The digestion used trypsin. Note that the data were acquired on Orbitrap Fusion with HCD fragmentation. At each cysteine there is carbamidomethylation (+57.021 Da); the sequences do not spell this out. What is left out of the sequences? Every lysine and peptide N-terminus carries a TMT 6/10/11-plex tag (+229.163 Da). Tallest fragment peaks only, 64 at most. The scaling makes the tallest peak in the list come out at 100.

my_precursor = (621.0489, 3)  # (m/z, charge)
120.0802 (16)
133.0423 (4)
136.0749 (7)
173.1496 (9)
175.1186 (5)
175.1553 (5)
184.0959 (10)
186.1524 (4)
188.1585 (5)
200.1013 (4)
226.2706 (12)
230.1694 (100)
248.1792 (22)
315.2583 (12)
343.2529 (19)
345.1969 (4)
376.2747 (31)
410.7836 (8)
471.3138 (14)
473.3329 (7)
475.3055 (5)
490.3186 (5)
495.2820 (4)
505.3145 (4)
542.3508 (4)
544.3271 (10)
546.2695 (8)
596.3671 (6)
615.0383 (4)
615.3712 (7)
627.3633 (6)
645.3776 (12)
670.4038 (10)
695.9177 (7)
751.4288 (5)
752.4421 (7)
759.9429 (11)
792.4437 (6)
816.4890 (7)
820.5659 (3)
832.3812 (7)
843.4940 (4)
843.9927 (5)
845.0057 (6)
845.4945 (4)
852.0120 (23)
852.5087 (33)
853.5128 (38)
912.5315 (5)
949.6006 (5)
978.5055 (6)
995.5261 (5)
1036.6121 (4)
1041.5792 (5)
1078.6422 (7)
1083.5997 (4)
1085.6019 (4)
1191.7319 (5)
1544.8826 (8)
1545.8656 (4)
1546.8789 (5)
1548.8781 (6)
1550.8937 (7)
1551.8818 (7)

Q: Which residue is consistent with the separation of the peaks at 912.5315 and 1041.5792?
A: Peak-to-peak difference 129.0477; matches glutamate (E), residue mass 129.0426.

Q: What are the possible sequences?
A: LQAQLEESKK
Probability: 99%
Could also be: none in contention

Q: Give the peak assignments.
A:
- 230.1694: whole tag
- 315.2583: a1
- 343.2529: b1
- 376.2747: y1
- 410.7836: y3++
- 471.3138: b2
- 475.3055: y4++
- 542.3508: b3
- 596.3671: y6++
- 615.0383: precursor-H2O+++
- 615.3712: precursor-NH3+++
- 670.4038: b4
- 695.9177: y8++
- 751.4288: y9-NH3++
- 759.9429: y9++
- 820.5659: y3
- 912.5315: b6
- 949.6006: y4
- 1041.5792: b7
- 1078.6422: y5
- 1191.7319: y6

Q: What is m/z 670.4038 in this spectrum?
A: mz=670.4038; ion=b4; description=the first 4 residues (LQAQ), charge 1+

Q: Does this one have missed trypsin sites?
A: Missed after K9; count 1.

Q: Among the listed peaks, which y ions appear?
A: y1, y3, y4, y5, y6, y8 and y9.